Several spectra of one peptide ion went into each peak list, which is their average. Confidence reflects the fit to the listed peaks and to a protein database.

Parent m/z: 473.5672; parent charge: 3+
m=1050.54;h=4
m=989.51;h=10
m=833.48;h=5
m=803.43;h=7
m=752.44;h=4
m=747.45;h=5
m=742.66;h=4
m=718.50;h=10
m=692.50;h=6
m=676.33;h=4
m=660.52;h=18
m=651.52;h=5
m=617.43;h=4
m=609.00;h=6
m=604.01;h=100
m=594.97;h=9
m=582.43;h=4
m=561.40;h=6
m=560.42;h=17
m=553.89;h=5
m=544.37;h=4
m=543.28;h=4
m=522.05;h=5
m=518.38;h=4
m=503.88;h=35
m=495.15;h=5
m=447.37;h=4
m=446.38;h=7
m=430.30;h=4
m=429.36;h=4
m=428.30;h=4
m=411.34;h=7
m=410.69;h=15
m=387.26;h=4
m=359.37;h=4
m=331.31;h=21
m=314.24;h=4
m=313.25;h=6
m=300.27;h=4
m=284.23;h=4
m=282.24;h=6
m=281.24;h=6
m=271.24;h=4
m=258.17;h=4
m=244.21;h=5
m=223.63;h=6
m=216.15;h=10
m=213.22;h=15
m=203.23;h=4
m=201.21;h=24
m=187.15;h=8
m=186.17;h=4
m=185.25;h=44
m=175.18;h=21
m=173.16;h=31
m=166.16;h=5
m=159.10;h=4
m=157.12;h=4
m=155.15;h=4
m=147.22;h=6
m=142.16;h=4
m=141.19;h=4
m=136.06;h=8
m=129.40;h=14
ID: VLSLGEGSDDDRR
Certainty: 99%
Molecular formula: C56H95N19O24; Calculated monoisotopic mass: 1417.6797 Da
Peak annotations:
  166.16 y2(2+)
  175.18 y1
  185.25 a2
  213.22 b2
  281.24 y4(2+)
  300.27 b3
  313.25 y2-18
  331.31 y2
  410.69 y7(2+)
  428.30 y3-18
  446.38 y3
  503.88 y9(2+)
  560.42 y10(2+)
  594.97 y11-18(2+)
  604.01 y11(2+)
  660.52 y12(2+)
  676.33 y5
  803.43 y7-17
  989.51 y9-17

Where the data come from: Organism(s): Zea mays. Spectra were acquired by HCD fragmentation. Fragment masses are of low resolution, good to about 0.5 m/z.